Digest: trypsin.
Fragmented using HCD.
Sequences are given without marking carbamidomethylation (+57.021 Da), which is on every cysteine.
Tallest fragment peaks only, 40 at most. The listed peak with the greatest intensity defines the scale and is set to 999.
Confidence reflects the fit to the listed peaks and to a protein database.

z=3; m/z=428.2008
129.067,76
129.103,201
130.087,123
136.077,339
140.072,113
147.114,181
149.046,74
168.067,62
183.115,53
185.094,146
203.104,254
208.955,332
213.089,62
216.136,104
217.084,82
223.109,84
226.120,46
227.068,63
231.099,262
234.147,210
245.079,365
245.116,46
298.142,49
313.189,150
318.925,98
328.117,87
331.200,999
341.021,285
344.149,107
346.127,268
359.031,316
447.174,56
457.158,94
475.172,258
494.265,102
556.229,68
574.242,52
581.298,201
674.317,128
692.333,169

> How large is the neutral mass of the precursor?
Computed: 1281.581 Da. Method: (m/z − 1.00728) × 3.

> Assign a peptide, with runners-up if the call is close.
TEDEVQSYPSK
Reliability: very high, 99%

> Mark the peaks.
331.200 (y3) | 245.079 (internal ED) | 136.077 (imm Y) | 346.127 (b3) | 231.099 (b2) | 475.172 (b4) | 203.104 (a2) | 234.147 (y2) | 129.103 (y1-H2O) | 581.298 (y5) | 147.114 (y1) | 692.333 (y6-NH3) | 313.189 (y3-H2O) | 185.094 (internal PS) | 130.087 (y1-NH3) | 344.149 (internal DEV) | 216.136 (y2-H2O) | 494.265 (y4) | 457.158 (b4-H2O) | 328.117 (b3-H2O) | 217.084 (internal ED-CO) | 556.229 (b5-H2O) | 227.068 (internal ED-H2O) | 213.089 (b2-H2O) | 447.174 (a4) | 574.242 (b5)

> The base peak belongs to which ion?
For m/z 331.200, the assignment is y3: the last 3 residues (PSK), charge 1+.